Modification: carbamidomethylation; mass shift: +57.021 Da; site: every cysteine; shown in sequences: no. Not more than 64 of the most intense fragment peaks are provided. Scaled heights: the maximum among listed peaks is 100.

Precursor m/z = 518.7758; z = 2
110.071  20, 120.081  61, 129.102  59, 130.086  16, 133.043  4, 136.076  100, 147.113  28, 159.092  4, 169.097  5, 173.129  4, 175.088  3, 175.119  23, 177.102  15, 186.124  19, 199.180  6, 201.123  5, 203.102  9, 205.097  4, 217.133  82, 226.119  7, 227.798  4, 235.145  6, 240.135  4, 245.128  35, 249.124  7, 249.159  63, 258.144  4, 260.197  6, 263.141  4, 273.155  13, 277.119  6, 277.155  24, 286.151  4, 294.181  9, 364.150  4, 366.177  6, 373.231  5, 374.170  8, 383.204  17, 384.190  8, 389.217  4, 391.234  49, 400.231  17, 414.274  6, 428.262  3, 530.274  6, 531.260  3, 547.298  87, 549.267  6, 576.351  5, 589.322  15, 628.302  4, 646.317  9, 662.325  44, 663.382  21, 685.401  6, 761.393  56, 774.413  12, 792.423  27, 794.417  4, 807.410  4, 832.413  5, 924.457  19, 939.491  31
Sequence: PFESGKPFK (very high, 99%)
Chemical formula: C50H73N11O13
Mass error: -1.8 ppm
Backbone bonds with an ion: 7 of 8
Source protein: Galectin-3 (Lgals3, P16110)
Location: 205-213
Protein's organism: Mus musculus
Observed mass: 1035.537 Da
Specificity: one end was not made by the enzyme
Peak annotations: 120.081 (imm. F), 129.102 (y1-H2O), 130.086 (y1-NH3), 147.113 (y1), 217.133 (a2), 245.128 (b2), 273.155 (int SGK), 277.155 (y2-NH3), 294.181 (y2), 364.150 (int FES), 374.170 (b3), 391.234 (y3), 576.351 (y5), 628.302 (b6-H2O), 646.317 (b6), 663.382 (y6), 774.413 (y7-H2O), 792.423 (y7), 939.491 (y8)

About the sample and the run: Sample organism: Mus musculus. Digestion was done with trypsin. Acquired on Orbitrap Exploris 480 with HCD.